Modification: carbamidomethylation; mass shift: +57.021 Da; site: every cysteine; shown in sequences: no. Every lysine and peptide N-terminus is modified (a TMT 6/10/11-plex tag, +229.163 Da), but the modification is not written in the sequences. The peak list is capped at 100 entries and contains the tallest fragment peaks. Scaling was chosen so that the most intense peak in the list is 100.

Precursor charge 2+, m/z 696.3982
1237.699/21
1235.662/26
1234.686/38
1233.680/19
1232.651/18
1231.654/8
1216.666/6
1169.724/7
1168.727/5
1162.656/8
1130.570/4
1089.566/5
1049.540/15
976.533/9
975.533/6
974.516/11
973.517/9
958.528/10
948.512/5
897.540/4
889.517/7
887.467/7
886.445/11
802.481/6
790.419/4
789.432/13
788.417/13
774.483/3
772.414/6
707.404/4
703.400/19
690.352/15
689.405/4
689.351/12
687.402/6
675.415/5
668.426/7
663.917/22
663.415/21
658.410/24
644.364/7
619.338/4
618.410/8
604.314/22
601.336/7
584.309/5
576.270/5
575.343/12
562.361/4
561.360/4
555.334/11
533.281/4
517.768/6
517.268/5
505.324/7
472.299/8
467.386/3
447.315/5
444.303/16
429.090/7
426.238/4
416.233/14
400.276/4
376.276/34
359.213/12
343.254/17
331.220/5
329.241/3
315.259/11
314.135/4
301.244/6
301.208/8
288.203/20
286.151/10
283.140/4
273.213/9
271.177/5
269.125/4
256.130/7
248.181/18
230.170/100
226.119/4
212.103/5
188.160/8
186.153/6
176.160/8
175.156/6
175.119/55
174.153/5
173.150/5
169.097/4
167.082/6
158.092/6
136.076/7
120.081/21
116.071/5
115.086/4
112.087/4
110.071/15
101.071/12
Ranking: {"LTMQVSSLQR": "99%"}
Calculated mass: 1390.7805 Da | Bond coverage: 6 of 9 | Protein's organism: Rattus norvegicus | Order not fixed by the main ion series: V5-S7, L8-Q9
Interpreted peaks:
* 175.119 = y1 +R
* 1049.540 = y9
* 343.254 = b1 +L
* 444.303 = b2 +T
* 575.343 = b3 +M
* 703.400 = b4 +Q
* 976.533 = b7 +VSS
* 158.092 = y1-17
* 286.151 = y2-17
* 958.528 = b7-18
* 315.259 = a1
* 101.071 = imm. Q
* 112.087 = imm. R-17
* 230.170 = intact tag

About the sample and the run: Sample: Rattus norvegicus. Experimental condition: strain: INS-1E; material: cell lysate; medium: Krebs-Ringer bicarbonate HEPES buffer; multiplexed conditions: high glucose 16.7 mM and low glucose 2.5 mM at 5, 30 and 60 min. Proteins were digested with trypsin. Instrument | LTQ Orbitrap Elite.